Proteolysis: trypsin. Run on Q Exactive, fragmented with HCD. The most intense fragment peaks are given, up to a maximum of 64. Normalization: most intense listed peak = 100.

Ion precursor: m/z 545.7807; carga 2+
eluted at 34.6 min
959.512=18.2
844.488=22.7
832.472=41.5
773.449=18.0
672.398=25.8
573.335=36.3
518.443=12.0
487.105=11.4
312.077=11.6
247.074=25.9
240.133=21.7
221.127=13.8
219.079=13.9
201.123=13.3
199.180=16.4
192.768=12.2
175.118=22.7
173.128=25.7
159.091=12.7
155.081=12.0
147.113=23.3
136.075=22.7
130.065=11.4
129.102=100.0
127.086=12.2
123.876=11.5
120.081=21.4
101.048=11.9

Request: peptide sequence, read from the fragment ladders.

Converting the precursor at m/z 545.7807 (2+) to neutral mass gives 1089.547 Da.

y series, read from the C-terminus, beginning at water plus a proton (19.018):
y1 175.118: +156.100 = R
y? 573.335: +398.217 = a gap that this step does not resolve
y? 672.398: +99.063 = V
y? 773.449: +101.051 = T
y? 844.488: +71.039 = A
y? 959.512: +115.024 = D
Going from the last y ion to the whole peptide (MH+): 131.04 = M

Combined: MDATV<398.217>R. These steps give only the mass of each gap.

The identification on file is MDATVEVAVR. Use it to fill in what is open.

Gap 398.217 -> EVAV (398.217)
Its calculated mass is 1089.549 Da, and the precursor gives 1089.547.

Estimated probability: 99%
Ion assignments:
y1: 175.118
a2: 219.079
b2: 247.074
y5: 573.335
y6: 672.398
y7: 773.449
y8: 844.488
y9: 959.512